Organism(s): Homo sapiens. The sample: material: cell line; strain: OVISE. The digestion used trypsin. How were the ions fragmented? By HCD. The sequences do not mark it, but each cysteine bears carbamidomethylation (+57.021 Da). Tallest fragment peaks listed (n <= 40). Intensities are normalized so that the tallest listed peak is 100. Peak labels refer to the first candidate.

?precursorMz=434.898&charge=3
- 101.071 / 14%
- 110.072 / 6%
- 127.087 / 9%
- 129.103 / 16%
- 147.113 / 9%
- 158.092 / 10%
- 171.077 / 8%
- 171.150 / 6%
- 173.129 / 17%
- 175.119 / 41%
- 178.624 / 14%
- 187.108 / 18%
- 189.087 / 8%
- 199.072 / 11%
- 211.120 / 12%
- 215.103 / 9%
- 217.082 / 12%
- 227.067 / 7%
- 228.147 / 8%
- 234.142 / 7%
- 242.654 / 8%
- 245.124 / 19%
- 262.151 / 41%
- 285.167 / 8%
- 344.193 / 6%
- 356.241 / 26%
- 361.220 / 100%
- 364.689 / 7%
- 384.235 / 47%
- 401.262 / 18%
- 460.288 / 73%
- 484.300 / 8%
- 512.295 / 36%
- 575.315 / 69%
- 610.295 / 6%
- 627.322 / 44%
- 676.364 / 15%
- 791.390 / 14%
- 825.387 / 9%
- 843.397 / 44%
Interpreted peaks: 175.119 -> y1, 262.151 -> y2, 361.220 -> y3, 460.288 -> y4, 575.315 -> y5, 676.364 -> y6, 791.390 -> y7, 228.147 -> b2, 285.167 -> b3, 384.235 -> b4, 512.295 -> b5, 627.322 -> b6, 364.689 -> b7^2, 843.397 -> b8, 158.092 -> y1-NH3, 245.124 -> y2-NH3, 344.193 -> y3-NH3, 211.120 -> b2-NH3, 610.295 -> b6-NH3, 825.387 -> b8-H2O, 356.241 -> a4, 484.300 -> a5, 187.108 -> int VS, 189.087 -> int DT-CO, 199.072 -> int DT-H2O, 215.103 -> int DV, 217.082 -> int DT, 101.071 -> imm. Q
Proposed peptide: ARGVQDTDVVSR [high]
PTMs: none | Calculated mass: 1301.6688 Da | Explained intensity: 85% | Bonds covered: 10 of 11 | Protein: Hexokinase HKDC1 (HKDC1, Q2TB90) | Residues: 177-188 | Precursor neutral mass: 1301.672 Da | Order taken from the database: A1-R2